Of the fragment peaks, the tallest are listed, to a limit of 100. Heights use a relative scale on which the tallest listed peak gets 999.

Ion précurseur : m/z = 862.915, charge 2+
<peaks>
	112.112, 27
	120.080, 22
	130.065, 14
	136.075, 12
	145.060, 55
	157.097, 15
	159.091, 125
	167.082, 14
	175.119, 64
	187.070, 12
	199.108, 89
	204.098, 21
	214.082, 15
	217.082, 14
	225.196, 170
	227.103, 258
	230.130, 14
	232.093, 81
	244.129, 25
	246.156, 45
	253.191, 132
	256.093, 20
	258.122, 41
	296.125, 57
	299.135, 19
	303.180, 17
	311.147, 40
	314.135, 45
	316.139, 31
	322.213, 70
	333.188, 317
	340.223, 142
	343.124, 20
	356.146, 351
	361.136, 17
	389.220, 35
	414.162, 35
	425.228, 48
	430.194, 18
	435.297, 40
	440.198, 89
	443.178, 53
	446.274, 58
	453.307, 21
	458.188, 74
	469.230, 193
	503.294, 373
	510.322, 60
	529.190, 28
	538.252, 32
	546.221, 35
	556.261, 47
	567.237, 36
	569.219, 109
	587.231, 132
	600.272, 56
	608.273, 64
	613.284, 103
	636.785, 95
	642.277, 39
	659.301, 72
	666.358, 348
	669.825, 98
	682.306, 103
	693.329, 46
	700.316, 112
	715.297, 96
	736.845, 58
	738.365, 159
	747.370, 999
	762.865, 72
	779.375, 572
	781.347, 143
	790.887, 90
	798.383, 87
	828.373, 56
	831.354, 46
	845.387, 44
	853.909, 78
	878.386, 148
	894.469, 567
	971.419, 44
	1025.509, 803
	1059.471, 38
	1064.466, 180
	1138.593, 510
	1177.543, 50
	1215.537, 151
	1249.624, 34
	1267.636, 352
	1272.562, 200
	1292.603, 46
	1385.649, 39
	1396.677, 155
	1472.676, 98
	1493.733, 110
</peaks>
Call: SGSPEELMDLYGISAR
Estimated probability: 0.99
Molecular formula: C73H117N19O27S | Calculated mass: 1723.8087 Da | Protein: transketolase (HPBE_LOCUS24200, A0A183GND1) | Measured neutral mass: 1723.815 Da
Annotated peaks: 175.119 is y1 | 246.156 is y2 | 333.188 is y3 | 446.274 is y4 | 503.294 is y5 | 666.358 is y6 | 894.469 is y8 | 1025.509 is y9 | 1138.593 is y10 | 1267.636 is y11 | 1396.677 is y12 | 1493.733 is y13 | 747.370 is y13++ | 790.887 is y14++ | 145.060 is b2 | 232.093 is b3 | 458.188 is b5 | 587.231 is b6 | 700.316 is b7 | 831.354 is b8 | 1059.471 is b10 | 1249.624 is y11-H2O | 738.365 is y13-H2O++ | 214.082 is b3-H2O | 569.219 is b6-H2O | 682.306 is b7-H2O | 204.098 is a3 | 430.194 is a5 | 853.909 is prec-H2O++ | 199.108 is internal PE-CO | 227.103 is internal PE | 296.125 is internal SPE-H2O | 314.135 is internal SPE | 356.146 is internal PEE | 443.178 is internal SPEE | 469.230 is internal PEEL | 600.272 is internal PEELM | 715.297 is internal PEELMD | 136.075 is imm(Y)

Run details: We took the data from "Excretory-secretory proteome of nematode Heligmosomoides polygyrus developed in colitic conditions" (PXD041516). Derived from Heligmosomoides polygyrus bakeri. The sample: material: excretory-secretory products; time: L4 stage (6 days post infection). Cleaved with trypsin. What were the spectra measured on? LTQ Orbitrap Elite.